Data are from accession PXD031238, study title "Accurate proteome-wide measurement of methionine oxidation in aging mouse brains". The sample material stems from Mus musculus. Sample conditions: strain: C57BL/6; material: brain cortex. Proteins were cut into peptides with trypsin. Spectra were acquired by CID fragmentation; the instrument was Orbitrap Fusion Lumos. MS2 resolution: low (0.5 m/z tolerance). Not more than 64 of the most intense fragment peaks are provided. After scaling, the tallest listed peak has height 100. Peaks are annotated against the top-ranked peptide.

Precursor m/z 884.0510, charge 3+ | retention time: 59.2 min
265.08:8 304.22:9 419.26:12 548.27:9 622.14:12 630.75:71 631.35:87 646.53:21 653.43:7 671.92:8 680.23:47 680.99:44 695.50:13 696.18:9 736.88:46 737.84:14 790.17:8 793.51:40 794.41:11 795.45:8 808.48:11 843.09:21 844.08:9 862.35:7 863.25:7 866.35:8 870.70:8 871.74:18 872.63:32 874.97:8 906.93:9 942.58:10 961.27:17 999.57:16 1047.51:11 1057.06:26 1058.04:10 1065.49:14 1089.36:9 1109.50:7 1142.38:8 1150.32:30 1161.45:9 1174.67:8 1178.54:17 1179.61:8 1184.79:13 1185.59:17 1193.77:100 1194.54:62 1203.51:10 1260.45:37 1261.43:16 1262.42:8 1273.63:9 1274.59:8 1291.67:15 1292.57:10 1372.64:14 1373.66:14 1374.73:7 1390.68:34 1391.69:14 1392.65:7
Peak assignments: 1193.77 = y20^2+; 630.75 = y10^2+; 680.23 = y11^2+; 736.88 = y12^2+; 793.51 = y13^2+; 1260.45 = y10; 1390.68 = b12; 1150.32 = y19^2+; 1057.06 = y18^2+; 646.53 = b11^2+; 843.09 = y14^2+; 1178.54 = b10; 961.27 = y7; 1261.43 = y10 iso1; 999.57 = y17^2+; 1291.67 = b11; 1373.66 = b12-17; 1065.49 = b9; 1391.69 = b12 iso1; 419.26 = y3; 1047.51 = b9-18; 1203.51 = y9; 942.58 = y16^2+; 1292.57 = b11 iso1; 1161.45 = b10-17; 906.93 = y15^2+; 304.22 = y2; 1273.63 = b11-18; 696.18 = b12^2+; 548.27 = y4; 1089.36 = y8; 265.08 = b2; 1179.61 = b10 iso1; 1374.73 = b12-17 iso1; 653.43 = b5
Assignment: TYSWDNAQVLLVGNKC(triox)DM(ox)EDER (fairly high)
Modified residues: trioxidation on C16 and oxidation on M18; Elemental formula: C109H168N30O43S2; Theoretical neutral mass: 2649.1323 Da; Precursor mass error: -0.4 ppm; Explained intensity: 61%; Bonds covered: 17 of 21; Protein: Ras-related protein Rab-3A (Rab3a, P63011); Protein's organism: Mus musculus; Precursor neutral mass: 2649.131 Da